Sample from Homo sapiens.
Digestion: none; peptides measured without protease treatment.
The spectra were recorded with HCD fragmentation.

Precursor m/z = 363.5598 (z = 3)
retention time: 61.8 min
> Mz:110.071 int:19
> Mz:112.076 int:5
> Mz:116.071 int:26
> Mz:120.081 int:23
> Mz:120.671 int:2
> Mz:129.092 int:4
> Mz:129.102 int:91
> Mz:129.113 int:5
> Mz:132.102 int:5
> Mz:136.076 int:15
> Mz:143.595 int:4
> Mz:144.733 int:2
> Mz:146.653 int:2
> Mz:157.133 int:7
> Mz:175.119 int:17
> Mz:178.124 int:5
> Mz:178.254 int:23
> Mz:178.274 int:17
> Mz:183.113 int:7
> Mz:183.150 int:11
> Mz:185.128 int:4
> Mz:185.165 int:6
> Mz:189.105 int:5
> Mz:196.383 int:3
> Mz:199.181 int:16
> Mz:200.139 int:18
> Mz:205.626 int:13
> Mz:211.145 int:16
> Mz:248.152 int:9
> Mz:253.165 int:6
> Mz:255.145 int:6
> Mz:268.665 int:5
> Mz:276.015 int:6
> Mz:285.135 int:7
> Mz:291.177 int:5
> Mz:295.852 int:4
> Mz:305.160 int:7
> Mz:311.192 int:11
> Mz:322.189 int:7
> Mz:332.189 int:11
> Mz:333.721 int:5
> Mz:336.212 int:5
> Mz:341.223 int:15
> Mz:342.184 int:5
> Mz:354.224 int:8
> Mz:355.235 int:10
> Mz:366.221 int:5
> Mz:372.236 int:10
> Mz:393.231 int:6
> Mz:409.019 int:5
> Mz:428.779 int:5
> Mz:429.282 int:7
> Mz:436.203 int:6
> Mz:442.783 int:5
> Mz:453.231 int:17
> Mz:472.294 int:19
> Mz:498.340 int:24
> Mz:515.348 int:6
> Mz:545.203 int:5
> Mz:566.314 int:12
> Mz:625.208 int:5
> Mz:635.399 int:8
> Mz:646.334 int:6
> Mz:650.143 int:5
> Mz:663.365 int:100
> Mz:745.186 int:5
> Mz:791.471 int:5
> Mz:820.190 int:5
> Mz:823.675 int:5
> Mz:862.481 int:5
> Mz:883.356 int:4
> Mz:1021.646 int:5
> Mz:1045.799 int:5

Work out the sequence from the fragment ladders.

For precursor m/z 363.5598 and charge 3+: neutral mass 1087.658 Da.

Start at 19.018 (water plus a proton) and follow the y series from the C-terminus:
y1 175.119: +156.101 = R
y2 322.189: +147.070 = F
y3 453.231: +131.042 = M
y4 566.314: +113.083 = L/I
y5 663.365: +97.051 = P
y6 791.471: +128.106 = K
MH+ - last y ion: 297.19 = a gap (residues unknown)

So far the sequence reads <gap 297.19>KPLMFR, with masses in place of the unread parts. L stands for leucine or isoleucine, which have the same mass.

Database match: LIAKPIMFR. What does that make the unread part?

LIA weighs 297.205, for the gap of 297.19.
Its calculated mass is 1087.658 Da, and the precursor gives 1087.658.

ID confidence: secure
Interpreted peaks: {"F immonium": 120.081, "R immonium": 129.113, "y1": 175.119, "a2": 199.181, "y2-NH3": 305.160, "y2": 322.189, "y5++": 332.189, "PIM internal": 342.184, "y3-NH3": 436.203, "y3": 453.231, "y4": 566.314, "y5-NH3": 646.334, "y5": 663.365, "y6": 791.471, "y7": 862.481}